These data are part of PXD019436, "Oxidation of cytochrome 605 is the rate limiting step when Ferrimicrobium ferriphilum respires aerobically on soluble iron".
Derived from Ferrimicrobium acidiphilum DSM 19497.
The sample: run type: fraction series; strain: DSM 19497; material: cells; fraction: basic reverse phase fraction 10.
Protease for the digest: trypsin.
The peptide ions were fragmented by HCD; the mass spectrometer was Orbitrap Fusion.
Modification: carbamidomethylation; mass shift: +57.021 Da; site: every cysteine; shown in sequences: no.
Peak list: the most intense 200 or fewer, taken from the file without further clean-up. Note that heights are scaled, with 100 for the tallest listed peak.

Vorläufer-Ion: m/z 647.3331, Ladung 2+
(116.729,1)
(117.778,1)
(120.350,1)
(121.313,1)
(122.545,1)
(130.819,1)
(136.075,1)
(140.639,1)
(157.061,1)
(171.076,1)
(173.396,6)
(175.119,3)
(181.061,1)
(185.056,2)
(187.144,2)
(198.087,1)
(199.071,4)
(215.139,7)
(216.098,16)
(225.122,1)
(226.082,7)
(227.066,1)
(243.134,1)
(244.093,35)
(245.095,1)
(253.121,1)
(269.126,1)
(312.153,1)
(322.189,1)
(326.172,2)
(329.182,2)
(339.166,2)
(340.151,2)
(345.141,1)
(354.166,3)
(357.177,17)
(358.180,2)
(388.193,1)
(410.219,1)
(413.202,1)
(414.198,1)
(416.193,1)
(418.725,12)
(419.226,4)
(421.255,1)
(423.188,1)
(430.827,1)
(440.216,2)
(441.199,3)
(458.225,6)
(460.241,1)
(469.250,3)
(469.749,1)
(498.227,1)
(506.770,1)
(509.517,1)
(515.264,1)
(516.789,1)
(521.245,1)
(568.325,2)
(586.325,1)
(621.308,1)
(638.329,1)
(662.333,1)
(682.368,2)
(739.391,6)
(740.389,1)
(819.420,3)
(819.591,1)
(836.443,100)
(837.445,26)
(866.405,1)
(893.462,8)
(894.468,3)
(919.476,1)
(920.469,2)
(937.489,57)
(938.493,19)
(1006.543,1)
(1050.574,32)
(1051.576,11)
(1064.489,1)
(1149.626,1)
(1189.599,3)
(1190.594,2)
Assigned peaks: 175.119 (y1 +R), 322.189 (y2 +F), 421.255 (y3 +V), 568.325 (y4 +F), 682.368 (y5 +N), 739.391 (y6 +G), 836.443 (y7 +P), 418.725 (y7^2+), 937.489 (y8 +T), 469.250 (y8^2+), 1050.574 (y9 +I), 244.093 (b2 +NE), 357.177 (b3 +I), 458.225 (b4 +T), 819.420 (y7-17), 919.476 (y8-18), 920.469 (y8-17), 460.241 (y8-18^2+), 516.789 (y9-18^2+), 226.082 (b2-18), 227.066 (b2-17), 339.166 (b3-18), 340.151 (b3-17), 440.216 (b4-18), 441.199 (b4-17), 216.098 (a2), 329.182 (a3), 638.329 (p-18^2+), 187.144 (IT-28 internal), 215.139 (IT internal), 225.122 (EI-18 internal), 243.134 (EI internal), 269.126 (PGN internal), 416.193 (PGNF internal), 515.264 (PGNFV internal), 662.333 (PGNFVF internal), 245.095 (b2 isotope), 358.180 (b3 isotope), 419.226 (y7^2+ isotope), 469.749 (y8^2+ isotope), 740.389 (y6 isotope), 837.445 (y7 isotope), 938.493 (y8 isotope), 1051.576 (y9 isotope)
Proposed peptide: NEITPGNFVFR [confident]
Mods: none
Calculated mass: 1292.6513 Da
Precursor mass error: +0.2 ppm
Bond coverage: 9 of 10
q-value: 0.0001
Protein: Glycine--tRNA ligase (glyQS, A0A0D8FUN0)